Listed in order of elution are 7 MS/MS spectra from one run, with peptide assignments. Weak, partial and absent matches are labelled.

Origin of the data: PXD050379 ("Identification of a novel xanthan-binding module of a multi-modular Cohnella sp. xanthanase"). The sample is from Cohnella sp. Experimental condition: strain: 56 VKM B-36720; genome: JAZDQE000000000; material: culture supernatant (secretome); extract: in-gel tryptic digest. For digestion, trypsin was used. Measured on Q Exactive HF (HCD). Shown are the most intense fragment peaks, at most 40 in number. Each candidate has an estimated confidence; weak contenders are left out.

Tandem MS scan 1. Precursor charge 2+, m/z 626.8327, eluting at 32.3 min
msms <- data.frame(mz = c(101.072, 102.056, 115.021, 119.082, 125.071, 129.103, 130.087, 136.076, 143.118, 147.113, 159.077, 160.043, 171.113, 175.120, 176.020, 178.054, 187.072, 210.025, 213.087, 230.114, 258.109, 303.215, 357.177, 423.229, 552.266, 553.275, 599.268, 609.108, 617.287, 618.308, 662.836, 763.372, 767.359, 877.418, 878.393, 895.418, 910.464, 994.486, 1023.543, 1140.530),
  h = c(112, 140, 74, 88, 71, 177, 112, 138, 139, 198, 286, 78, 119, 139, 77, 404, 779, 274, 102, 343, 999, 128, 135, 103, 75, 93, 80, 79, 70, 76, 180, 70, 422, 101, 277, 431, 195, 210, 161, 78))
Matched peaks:
101.072 imm Q
102.056 imm E
136.076 imm Y
175.120 y1
213.087 b2-17
230.114 b2
303.215 y2
910.464 y7
1023.543 y8
Candidate sequences:
1. TQIYEVTDKR | good, 90%
Probably mixed in: DAAVQSQEFEK, charge 2, m/z 626.30; its peaks: y1 147.113, b2 187.072, b3 258.109, b4 357.177, y4 552.266, y6 767.359, y7 895.418, y8 994.486

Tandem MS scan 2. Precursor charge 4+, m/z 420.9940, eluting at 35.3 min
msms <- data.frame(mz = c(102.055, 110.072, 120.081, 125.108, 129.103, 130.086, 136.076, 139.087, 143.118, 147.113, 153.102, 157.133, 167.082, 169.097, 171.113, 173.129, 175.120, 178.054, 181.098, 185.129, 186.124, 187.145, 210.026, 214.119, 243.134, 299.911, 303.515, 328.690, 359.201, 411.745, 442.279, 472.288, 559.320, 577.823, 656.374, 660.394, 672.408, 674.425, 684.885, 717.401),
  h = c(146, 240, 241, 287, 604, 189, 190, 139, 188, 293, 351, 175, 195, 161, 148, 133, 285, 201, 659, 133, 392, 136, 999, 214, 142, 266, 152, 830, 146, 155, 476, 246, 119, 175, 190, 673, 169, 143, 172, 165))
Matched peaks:
110.072 imm H
129.103 y1-18
130.086 y1-17
147.113 y1
186.124 a2
214.119 b2
359.201 y7^2
577.823 y11^2
684.885 y13^2
717.401 y7
Candidate sequences:
1. VNVTIHTAKPGM(ox)VIGK | good, 90%

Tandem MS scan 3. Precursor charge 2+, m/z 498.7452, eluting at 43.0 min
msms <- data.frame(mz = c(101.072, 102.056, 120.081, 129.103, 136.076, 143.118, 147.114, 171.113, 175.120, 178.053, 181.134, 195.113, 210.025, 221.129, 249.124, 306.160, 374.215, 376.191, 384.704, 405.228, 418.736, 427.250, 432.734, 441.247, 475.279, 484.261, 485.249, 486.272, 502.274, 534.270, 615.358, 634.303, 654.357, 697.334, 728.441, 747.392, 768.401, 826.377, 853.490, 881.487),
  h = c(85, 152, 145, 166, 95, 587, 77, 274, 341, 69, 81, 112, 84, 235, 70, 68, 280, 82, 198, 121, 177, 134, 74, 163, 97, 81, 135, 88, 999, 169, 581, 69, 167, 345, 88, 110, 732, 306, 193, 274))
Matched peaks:
102.056 imm E
136.076 imm Y
143.118 a2
171.113 b2
175.120 y1
306.160 y2
405.228 y3
534.270 y4
697.334 y5
826.377 y6
Candidate sequences:
1. GLEYEVMR | firm, 99%

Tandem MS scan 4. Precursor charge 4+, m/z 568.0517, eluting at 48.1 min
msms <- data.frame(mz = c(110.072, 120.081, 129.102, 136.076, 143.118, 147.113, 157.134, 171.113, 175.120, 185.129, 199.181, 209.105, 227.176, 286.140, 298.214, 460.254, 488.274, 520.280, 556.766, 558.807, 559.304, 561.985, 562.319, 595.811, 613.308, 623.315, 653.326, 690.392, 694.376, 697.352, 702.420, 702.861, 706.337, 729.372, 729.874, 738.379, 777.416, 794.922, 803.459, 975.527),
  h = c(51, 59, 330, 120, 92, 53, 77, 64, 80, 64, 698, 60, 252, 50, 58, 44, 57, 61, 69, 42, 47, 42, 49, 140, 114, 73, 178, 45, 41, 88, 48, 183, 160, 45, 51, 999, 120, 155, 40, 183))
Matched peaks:
110.072 imm H
129.102 y1-18
147.113 y1
209.105 b2
520.280 y4
556.766 b11^2
613.308 b12^2
690.392 y6
697.352 b14^2
777.416 y7
Candidate sequences:
1. AHASTEGIAHHLPAVSGLLMEK | fair, 75%
2. AHASTEGIAHHIPAVSGLLMEK | speculative, 15%
The I/L forms fit the peaks equally well.

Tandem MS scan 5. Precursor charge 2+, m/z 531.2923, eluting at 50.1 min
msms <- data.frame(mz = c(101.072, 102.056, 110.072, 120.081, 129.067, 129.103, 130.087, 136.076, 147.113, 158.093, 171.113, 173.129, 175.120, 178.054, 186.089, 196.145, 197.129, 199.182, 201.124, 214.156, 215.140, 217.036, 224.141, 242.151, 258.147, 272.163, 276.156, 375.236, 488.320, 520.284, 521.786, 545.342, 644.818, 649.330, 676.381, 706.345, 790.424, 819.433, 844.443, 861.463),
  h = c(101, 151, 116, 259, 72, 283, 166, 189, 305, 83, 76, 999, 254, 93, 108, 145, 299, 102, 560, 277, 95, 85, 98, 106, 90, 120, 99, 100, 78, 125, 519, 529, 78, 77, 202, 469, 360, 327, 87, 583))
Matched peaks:
158.093 y1-17
171.113 internal GL
173.129 a2
175.120 y1
186.089 internal AN
201.124 b2
272.163 b3
375.236 y3
488.320 y4
545.342 y5
676.381 y6
790.424 y7
844.443 y8-17
861.463 y8
Candidate sequences:
1. SLANMGLLSR | firm, 99%

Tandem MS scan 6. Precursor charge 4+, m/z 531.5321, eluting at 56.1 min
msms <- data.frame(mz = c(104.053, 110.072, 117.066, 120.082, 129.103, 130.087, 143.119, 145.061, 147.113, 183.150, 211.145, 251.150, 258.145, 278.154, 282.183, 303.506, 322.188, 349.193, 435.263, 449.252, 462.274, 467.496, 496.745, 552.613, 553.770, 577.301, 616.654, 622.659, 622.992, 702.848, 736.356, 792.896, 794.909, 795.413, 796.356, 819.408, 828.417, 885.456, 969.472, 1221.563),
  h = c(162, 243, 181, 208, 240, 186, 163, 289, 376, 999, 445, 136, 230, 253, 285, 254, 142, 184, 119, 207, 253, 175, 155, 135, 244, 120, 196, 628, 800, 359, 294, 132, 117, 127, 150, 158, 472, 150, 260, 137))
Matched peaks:
104.053 imm M
110.072 imm H
117.066 a2
120.082 imm F
129.103 y1-18
130.087 y1-17
145.061 b2
147.113 y1
183.150 internal LP-28
211.145 internal LP
251.150 internal LH
258.145 b3
278.154 y2
282.183 internal PIA
322.188 internal ALH
349.193 y3
462.274 y4
552.613 y15^3
553.770 y10^2
577.301 y5
622.659 y17^3
622.992 y17^3 isotope
736.356 y13^2
792.896 y14^2
819.408 y15-18^2
828.417 y15^2
969.472 y9
1221.563 y11
Candidate sequences:
1. SGLPIALHLDHGSTFDIAMK | firm, 99%

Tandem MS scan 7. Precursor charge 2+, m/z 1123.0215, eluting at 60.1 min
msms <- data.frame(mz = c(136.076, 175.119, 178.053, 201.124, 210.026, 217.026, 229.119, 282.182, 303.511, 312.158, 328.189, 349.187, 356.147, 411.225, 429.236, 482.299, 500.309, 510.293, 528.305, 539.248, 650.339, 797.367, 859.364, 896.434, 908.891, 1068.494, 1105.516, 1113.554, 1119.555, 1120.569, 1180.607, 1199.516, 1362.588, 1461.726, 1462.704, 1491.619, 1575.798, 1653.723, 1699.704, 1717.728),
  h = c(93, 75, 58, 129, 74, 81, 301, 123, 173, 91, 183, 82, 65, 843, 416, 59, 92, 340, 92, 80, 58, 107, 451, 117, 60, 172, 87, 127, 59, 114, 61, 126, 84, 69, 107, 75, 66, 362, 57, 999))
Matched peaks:
136.076 imm Y
175.119 y1
201.124 a2
229.119 b2
328.189 b3
349.187 y3
356.147 internal PEE
411.225 b4-18
429.236 b4
500.309 a5
510.293 b5-18
528.305 b5
650.339 y6
797.367 y7
859.364 y15^2
896.434 y8
908.891 y16^2
1068.494 y10
1199.516 y11
1362.588 y12
1491.619 y13
1653.723 y15-64
1699.704 y15-18
1717.728 y15
Candidate sequences:
1. VEVTVPEEYMGDVM(ox)GMLSSR | good, 90%
2. VEVTVPEEYMGDVMGM(ox)LSSR | speculative, 10%
Localization is not certain.